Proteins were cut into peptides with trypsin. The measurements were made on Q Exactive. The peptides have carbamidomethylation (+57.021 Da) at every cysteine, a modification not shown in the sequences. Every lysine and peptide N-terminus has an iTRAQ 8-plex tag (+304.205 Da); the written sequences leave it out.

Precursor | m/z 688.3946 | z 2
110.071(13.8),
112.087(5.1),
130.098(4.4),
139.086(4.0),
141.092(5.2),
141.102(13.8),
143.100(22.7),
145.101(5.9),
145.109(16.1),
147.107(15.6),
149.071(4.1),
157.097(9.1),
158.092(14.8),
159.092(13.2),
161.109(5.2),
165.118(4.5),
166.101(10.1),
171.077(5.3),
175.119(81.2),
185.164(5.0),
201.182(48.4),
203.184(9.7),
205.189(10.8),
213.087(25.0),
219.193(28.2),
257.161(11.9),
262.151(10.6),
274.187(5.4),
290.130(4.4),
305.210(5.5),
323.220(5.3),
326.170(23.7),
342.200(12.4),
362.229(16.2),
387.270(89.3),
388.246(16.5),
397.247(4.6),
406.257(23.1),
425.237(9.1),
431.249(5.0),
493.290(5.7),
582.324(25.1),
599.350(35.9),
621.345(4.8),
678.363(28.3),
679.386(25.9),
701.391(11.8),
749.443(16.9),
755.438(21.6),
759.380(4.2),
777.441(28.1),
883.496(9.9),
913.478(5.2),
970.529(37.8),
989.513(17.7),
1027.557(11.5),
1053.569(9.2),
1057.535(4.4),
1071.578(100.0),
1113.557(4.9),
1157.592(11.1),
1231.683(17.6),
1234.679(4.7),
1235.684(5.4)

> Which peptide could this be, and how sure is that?
TSQGVPDLVR
Assignment confidence: 99%

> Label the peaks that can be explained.
| m/z | ion |
|---|---|
| 112.087 | R-17 immonium |
| 157.097 | int GV |
| 158.092 | y1-17 |
| 175.119 | y1 |
| 213.087 | int PD |
| 257.161 | y2-17 |
| 274.187 | y2 |
| 305.210 | tag ion |
| 326.170 | int PDL |
| 387.270 | y3 |
| 406.257 | b1 |
| 425.237 | int VPDL |
| 493.290 | b2 |
| 582.324 | y5-17 |
| 599.350 | y5 |
| 621.345 | b3 |
| 678.363 | b4 |
| 679.386 | precursor-18^2 |
| 749.443 | a5 |
| 755.438 | y7 |
| 777.441 | b5 |
| 883.496 | y8 |
| 970.529 | y9 |
| 989.513 | b7 |

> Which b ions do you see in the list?
b1, b2, b3, b4, b5 and b7.

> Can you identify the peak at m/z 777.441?
m/z 777.441 represents b5, namely the first 5 residues (TSQGV), charge 1+.

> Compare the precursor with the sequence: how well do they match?
By calculation the m/z is 688.3960, which means an error of -2.0 ppm.

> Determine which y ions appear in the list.
y1, y2, y3, y5, y7, y8 and y9.